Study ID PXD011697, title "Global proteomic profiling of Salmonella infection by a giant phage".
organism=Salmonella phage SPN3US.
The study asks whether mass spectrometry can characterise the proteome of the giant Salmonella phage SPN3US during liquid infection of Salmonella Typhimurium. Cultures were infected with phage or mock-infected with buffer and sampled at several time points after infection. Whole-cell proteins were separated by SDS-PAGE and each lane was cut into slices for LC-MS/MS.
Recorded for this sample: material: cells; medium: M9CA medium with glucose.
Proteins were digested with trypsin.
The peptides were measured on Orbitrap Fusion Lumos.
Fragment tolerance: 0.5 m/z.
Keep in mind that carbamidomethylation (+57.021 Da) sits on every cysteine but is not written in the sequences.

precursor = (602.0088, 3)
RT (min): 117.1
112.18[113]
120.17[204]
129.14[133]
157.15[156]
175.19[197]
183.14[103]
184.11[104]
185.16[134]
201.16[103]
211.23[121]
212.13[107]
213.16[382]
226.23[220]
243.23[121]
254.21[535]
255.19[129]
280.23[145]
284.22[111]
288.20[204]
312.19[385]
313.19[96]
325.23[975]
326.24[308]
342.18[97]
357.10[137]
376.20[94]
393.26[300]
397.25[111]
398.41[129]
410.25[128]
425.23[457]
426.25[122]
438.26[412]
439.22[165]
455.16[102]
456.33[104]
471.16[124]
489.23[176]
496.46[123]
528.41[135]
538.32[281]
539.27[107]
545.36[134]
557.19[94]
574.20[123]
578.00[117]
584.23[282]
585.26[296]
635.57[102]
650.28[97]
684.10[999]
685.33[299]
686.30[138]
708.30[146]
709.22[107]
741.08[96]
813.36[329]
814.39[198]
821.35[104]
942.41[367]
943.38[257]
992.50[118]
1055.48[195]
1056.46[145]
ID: [Delta:H(2)C(2)]-LNALPDVLEQFIHLR
Confidence: 0.90
Precursor mass error: +0.1 ppm
Intensity explained: 58%
Cleavages seen: 12 of 14
Residues the ladder does not order: L1-N2, Q10-F11
What each peak is:
112.18,a1
120.17,imm. F
157.15,y1-H2O
175.19,y1
213.16,y3^2
226.23,a2
254.21,b2
288.20,y2
325.23,b3
425.23,y3
426.25,y3 13C
438.26,b4
439.22,b4 13C
496.46,b9^2
528.41,y8^2
538.32,y4
539.27,y4 13C
578.00,y9^2
635.57,y10^2
650.28,b6
684.10,y11^2
813.36,y6
814.39,y6 13C
942.41,y7
943.38,y7 13C
1055.48,y8
1056.46,y8 13C